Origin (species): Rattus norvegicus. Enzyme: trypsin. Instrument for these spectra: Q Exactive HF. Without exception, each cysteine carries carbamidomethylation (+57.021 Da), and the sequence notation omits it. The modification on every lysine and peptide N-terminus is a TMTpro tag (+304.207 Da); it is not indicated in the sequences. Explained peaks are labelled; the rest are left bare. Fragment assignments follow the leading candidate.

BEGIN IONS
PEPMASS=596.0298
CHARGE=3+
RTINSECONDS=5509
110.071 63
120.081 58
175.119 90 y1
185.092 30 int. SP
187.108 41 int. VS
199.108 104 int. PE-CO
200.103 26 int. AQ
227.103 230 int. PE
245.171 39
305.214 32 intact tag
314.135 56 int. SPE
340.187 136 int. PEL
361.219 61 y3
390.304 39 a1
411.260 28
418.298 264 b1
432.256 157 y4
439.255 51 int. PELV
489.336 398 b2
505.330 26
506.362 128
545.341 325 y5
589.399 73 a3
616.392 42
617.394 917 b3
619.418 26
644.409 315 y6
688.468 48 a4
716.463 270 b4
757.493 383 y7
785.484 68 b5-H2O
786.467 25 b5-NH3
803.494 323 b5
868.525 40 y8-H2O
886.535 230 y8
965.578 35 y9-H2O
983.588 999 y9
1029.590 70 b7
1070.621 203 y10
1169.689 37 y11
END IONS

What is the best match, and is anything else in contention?
LAQVSPELVLASVR 99%